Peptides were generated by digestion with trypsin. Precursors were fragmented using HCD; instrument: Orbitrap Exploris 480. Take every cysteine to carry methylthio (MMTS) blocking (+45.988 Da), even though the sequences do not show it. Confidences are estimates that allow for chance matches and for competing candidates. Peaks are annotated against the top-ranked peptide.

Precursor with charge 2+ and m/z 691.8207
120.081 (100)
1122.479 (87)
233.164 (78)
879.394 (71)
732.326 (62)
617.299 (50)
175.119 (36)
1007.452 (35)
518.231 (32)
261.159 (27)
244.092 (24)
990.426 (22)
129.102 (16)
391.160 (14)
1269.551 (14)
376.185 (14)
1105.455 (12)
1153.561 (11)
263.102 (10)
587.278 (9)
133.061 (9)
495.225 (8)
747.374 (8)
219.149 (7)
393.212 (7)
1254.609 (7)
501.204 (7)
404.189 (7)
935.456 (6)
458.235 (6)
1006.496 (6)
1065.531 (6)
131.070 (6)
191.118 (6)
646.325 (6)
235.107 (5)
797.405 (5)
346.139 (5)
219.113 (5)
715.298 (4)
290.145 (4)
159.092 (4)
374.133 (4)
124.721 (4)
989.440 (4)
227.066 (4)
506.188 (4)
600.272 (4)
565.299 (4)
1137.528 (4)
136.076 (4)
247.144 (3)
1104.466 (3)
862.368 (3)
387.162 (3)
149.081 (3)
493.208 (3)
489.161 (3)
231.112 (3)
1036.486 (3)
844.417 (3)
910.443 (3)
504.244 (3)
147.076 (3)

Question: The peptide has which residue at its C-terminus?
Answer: It is arginine (R).

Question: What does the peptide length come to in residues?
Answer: It has 11 residues.

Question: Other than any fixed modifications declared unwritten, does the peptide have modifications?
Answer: No modification to report.

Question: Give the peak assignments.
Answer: imm. F = 120.08, y9 = 1122.48, a2 = 233.16, y7 = 879.39, y6 = 732.33, y5 = 617.30, y1 = 175.12, y8 = 1007.45, y4 = 518.23, b2 = 261.16, int(DQ) = 244.09, y8-NH3 = 990.43, int(FDQ) = 391.16, y10 = 1269.55, b3 = 376.19, y9-NH3 = 1105.46, int(FD) = 263.10, y8-H2O^2+ = 495.23, y4-NH3 = 501.20, y3 = 404.19, int(FD-CO) = 235.11, y6-NH3 = 715.30, y2 = 290.15, y8-H2O = 989.44, int(DQFD) = 506.19, y5-NH3 = 600.27, y9-H2O = 1104.47, y7-NH3 = 862.37, y3-NH3 = 387.16, b4 = 504.24

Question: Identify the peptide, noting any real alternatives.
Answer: LFDQFDVNNDR
Reliability: 0.99

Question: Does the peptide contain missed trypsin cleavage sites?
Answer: None were missed.

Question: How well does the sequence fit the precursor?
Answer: The error is +0.4 ppm relative to the theoretical m/z of 691.8204.

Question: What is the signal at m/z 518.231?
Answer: Ion y4 is the peak at m/z 518.231: the last 4 residues (NNDR), charge 1+.